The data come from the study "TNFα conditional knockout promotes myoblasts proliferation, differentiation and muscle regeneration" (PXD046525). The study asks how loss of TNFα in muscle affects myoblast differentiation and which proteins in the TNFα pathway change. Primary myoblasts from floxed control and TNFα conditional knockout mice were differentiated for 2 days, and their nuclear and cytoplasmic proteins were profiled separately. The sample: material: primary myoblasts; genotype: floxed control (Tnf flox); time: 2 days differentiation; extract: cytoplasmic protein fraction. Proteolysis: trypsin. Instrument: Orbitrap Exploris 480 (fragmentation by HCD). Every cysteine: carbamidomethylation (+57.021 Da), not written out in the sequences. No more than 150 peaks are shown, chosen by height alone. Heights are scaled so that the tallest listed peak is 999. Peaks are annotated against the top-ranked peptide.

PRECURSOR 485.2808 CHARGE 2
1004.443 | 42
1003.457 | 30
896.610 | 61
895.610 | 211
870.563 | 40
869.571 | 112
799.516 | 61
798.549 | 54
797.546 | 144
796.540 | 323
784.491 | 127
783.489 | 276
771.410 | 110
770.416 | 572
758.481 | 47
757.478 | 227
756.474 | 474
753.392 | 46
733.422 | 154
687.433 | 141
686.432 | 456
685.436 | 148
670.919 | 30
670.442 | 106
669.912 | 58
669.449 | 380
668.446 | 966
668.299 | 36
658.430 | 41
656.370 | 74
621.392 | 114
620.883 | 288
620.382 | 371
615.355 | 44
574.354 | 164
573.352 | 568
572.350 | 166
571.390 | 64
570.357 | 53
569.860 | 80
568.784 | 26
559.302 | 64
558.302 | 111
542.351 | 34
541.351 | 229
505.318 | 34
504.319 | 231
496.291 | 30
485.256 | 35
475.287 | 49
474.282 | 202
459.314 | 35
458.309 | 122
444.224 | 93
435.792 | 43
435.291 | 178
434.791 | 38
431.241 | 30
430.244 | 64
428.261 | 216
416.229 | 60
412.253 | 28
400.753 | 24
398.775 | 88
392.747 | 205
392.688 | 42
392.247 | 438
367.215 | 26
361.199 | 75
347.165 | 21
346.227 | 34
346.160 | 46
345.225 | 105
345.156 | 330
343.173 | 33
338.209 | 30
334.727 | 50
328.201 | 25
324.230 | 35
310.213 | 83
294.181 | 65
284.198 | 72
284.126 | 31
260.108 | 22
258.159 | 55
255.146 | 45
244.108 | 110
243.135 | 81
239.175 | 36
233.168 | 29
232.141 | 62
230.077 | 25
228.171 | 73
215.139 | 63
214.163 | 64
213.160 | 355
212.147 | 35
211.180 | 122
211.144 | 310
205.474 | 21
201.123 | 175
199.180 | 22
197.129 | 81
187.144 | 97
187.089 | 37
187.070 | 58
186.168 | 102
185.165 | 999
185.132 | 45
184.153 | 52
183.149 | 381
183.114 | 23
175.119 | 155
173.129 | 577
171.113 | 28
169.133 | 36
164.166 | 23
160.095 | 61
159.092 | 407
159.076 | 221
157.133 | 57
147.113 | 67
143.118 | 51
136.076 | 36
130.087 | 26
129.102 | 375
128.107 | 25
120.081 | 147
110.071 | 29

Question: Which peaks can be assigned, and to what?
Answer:
* 175.119 = y1
* 361.199 = y2
* 474.282 = y3
* 573.352 = y4
* 686.432 = y5
* 783.489 = y6
* 392.247 = y6^2+
* 187.070 = b2
* 284.126 = b3
* 159.076 = a2
* 310.213 = int(PLV)
* 159.092 = Imm-W
* 160.095 = Imm-W iso1
* 392.747 = y6^2+ iso1
* 475.287 = y3 iso1
* 574.354 = y4 iso1
* 687.433 = y5 iso1
* 784.491 = y6 iso1

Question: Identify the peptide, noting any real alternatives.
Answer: DAPLVLWR, probability 0.99